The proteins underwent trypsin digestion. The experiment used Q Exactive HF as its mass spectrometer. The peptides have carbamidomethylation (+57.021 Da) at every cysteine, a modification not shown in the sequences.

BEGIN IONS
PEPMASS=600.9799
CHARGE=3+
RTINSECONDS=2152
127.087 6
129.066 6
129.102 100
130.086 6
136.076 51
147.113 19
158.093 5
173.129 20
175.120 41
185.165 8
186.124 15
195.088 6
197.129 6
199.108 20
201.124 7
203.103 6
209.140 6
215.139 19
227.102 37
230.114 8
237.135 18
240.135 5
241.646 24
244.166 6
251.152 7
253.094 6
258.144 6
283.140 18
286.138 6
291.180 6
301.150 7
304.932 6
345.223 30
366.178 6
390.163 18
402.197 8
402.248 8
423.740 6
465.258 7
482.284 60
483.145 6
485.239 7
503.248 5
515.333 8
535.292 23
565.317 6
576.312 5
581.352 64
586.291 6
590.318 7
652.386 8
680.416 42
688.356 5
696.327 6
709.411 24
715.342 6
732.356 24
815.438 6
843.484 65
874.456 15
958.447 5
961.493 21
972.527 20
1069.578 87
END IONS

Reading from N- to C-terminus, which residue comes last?
R (arginine).

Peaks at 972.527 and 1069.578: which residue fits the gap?
With a residue mass of 97.053, proline (P) matches the gap of 97.051.

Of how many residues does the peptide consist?
The peptide is 16 residues long.

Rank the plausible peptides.
DGKTTTQPEYVVHGLR 99%

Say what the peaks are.
136.076	imm. Y
158.093	y1-NH3+
175.120	y1+
186.124	int(GK)
195.088	int(HG)
199.108	int(PE-CO)
203.103	int(TT)
209.140	int(VH-CO)
227.102	int(PE)
230.114	int(TQ)
237.135	int(VH)
241.646	y4++
283.140	b3-H2O+
291.180	y5++
301.150	b3+
345.223	y3+
390.163	int(PEY)
402.197	b4+
465.258	y4-NH3+
482.284	y4+
485.239	b5-H2O+
503.248	b5+
535.292	y9++
581.352	y5+
586.291	b6-H2O+
590.318	y10-H2O++
680.416	y6+
732.356	b7+
843.484	y7+
958.447	b9+
972.527	y8+
1069.578	y9+